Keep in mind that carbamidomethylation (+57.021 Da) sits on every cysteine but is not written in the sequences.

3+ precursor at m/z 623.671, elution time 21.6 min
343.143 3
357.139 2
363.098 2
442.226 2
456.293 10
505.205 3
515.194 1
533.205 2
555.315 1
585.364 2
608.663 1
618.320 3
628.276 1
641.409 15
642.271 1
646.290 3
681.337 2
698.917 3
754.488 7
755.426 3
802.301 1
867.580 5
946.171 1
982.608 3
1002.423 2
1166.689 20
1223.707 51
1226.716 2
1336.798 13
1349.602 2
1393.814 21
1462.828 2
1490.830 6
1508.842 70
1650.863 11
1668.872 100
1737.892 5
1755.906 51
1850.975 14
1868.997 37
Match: LSCN[+0.9840]GLGPSDLLGKPLAR (near certain)
Mods: deamidation on N4; Molecular formula: C80H137N23O26S; Backbone bonds with an ion: 12 of 17
Annotated peaks:
343.143 3 b3-H2O
357.139 2 internal-GPSD
363.098 2 internal-SCN[+0.9840]
442.226 2 none
456.293 10 y4
505.205 3 a5
515.194 1 b5-H2O
533.205 2 b5
555.315 1 none
585.364 2 none
608.663 1 none
618.320 3 none
628.276 1 b6-H2O
641.409 15 y6
642.271 1 none
646.290 3 b6
681.337 2 none
698.917 3 none
754.488 7 y7
755.426 3 none
802.301 1 none
867.580 5 y8
946.171 1 none
982.608 3 y9
1002.423 2 b10
1166.689 20 y11
1223.707 51 y12
1226.716 2 none
1336.798 13 y13
1349.602 2 none
1393.814 21 y14
1462.828 2 none
1490.830 6 y15-H2O
1508.842 70 y15
1650.863 11 y16-H2O
1668.872 100 y16
1737.892 5 y17-H2O
1755.906 51 y17
1850.975 14 none
1868.997 37 parent

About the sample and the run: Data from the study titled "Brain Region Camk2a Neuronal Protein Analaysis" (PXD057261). Organism: Mus musculus. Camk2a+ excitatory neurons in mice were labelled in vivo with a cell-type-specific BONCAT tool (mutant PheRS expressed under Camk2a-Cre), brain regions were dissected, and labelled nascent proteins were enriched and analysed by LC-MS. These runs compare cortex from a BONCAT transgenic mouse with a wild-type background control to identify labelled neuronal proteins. The proteins were cleaved with trypsin. Mass spectrometer: timsTOF Pro.